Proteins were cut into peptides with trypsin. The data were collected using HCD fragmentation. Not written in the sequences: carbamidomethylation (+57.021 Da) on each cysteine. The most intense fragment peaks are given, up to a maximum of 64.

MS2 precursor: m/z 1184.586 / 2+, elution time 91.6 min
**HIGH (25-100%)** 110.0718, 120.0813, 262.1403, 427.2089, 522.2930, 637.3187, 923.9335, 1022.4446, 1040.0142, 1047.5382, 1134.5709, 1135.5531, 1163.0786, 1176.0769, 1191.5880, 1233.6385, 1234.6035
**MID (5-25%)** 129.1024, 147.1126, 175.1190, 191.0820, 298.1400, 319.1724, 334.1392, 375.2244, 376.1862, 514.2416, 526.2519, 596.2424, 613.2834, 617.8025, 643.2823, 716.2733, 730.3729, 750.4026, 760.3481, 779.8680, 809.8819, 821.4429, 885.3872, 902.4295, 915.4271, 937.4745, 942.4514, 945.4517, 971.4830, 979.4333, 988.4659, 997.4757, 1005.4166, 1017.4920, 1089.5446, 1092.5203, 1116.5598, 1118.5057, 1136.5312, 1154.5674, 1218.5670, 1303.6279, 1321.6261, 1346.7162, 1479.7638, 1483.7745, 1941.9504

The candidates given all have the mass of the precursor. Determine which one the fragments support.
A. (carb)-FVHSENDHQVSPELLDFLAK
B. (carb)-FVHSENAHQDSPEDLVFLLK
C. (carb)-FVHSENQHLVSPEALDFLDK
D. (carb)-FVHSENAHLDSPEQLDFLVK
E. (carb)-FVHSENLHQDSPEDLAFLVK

C, (carb)-FVHSENQHLVSPEALDFLDK. Ion matches (b and y): 9 for A, 9 for B, 28 for C, 9 for D and 10 for E.

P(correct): 99%
Marked peaks:
mz,ion
1134.5709,y10
1047.5382,y9
522.2930,y4
110.0718,Imm-H
1234.6035,b10
427.2089,b3
637.3187,y5
1022.4446,b8
1233.6385,y11
1176.0769,prec-NH3++
1040.0142,y18++
120.0813,Imm-F
923.9335,b16++
262.1403,y2
1346.7162,y12
129.1024,y1-H2O
375.2244,y3
750.4026,y6
821.4429,y7
1483.7745,y13
885.3872,b7
1089.5446,y19++
526.2519,int PEALD
1303.6279,b11-H2O
988.4659,b17-H2O++
147.1126,y1
643.2823,b5
514.2416,b4
1321.6261,b11
1118.5057,b9-NH3
191.0820,b1
1941.9504,y17
997.4757,b17++
915.4271,b16-NH3++
1005.4166,b8-NH3
971.4830,y17++
376.1862,int LDF
617.8025,b10++
1116.5598,y10-H2O
809.8819,b14++
298.1400,int PEA